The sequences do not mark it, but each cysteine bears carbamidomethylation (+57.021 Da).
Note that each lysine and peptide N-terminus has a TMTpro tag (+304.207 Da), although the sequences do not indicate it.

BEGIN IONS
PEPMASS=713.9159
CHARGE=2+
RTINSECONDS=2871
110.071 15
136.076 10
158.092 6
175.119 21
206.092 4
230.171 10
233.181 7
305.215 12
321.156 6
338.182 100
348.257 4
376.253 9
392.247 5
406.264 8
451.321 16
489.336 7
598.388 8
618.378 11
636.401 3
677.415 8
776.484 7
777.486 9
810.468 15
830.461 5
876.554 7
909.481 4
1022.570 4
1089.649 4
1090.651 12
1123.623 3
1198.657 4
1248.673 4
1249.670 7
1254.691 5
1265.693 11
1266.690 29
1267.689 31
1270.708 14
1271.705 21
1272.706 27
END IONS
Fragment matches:
175.119 y_1
338.182 y_2
406.264 b_1
677.415 b_4
776.484 b_5
1089.649 b_8
158.092 y_1-NH3
321.156 y_2-NH3
136.076 Y immonium
305.215 tag ion
Rank 1: TLGTVVVDYR (prob. 99%)
PTMs: only the fixed ones
Molecular formula: C58[13C]7H108N14[15N]2O19
Calculated mass: 1425.8152 Da
Mass error: +1.4 ppm
Intensity explained: 37%
Cleavages seen: 5 of 9
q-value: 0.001
Protein match: Clustered mitochondria protein homolog (CLUH, O75153)
Taxon: Homo sapiens
Precursor neutral mass: 1425.817 Da
Specificity: one end was not made by the enzyme
Order not fixed by the main ion series: L2-T4, V6-D8

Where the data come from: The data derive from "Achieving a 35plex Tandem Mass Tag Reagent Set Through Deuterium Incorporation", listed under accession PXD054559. Source species: Homo sapiens. The study extends TMTpro isobaric tagging to a 35-plex set by adding deuterium-containing reporter variants, normalising non-deuterated and deuterated channels as separate sub-plexes joined by a bridge channel. The approach was applied to compare protein expression between human cell lines and to a cysteine chemoproteomics experiment for compounds binding Pin1 cysteine-113. Sample details: material: cells. Protease for the digest: trypsin. Fragmentation type: HCD.